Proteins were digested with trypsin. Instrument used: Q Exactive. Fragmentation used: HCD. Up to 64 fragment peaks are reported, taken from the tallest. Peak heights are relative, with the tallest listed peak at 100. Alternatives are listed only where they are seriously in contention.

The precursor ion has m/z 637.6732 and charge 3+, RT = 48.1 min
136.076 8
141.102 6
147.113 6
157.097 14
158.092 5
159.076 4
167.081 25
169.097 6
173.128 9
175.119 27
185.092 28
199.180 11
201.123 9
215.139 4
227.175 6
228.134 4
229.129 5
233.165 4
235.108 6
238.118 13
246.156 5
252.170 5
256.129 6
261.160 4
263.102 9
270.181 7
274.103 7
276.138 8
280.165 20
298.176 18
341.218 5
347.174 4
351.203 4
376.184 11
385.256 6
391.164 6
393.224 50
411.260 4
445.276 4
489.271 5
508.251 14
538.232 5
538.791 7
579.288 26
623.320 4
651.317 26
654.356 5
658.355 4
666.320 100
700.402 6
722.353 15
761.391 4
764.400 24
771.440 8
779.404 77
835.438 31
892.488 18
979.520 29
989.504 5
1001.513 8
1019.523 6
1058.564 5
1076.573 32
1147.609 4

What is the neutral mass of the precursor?
In daltons, 1909.998, from (m/z − 1.00728) × 3.

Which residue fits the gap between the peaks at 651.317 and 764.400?
The gap equals 113.083 and corresponds to leucine or isoleucine (L/I), which has a residue mass of 113.084.

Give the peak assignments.
  175.119 y1 +R
  246.156 y2 +A
  393.224 y3 +F
  508.251 y4 +D
  579.288 y5 +A
  666.320 y6 +S
  779.404 y7 +L
  892.488 y8 +I
  979.520 y9 +S
  1076.573 y10 +P
  538.791 y10++
  1147.609 y11 +A
  276.138 b2 +M[+15.9949]K
  391.164 b3 +D
  538.232 b4 +F
  651.317 b5 +L
  764.400 b6 +I
  835.438 b7 +A
  1019.523 b9 +PS
  158.092 y1-NH3
  229.129 y2-NH3
  761.391 y7-H2O
  1058.564 y10-H2O
  700.402 b6-CH4SO
  771.440 b7-CH4SO
  1001.513 b9-H2O
  658.355 b12-NH3++
  623.320 a5
  141.102 internal-AP-CO
  157.097 internal-PS-CO
  159.076 internal-SA
  167.081 internal-PS-H2O
  169.097 internal-AP
  173.128 internal-SI-CO
  185.092 internal-PS
  199.180 internal-LI-CO
  201.123 internal-SI
  227.175 internal-LI
  233.165 internal-FL-CO
  235.108 internal-DF-CO
  238.118 internal-APS-H2O
  256.129 internal-APS
  261.160 internal-FL
  263.102 internal-DF
  274.103 internal-SAD
  280.165 internal-PSI-H2O
  298.176 internal-PSI
  376.184 internal-DFL
  411.260 internal-PSIL
  489.271 internal-DFLI

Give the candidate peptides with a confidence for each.
M[+15.9949]KDFLIAPSILSADFAR
Confidence: very strong, 99%
Also possible: none close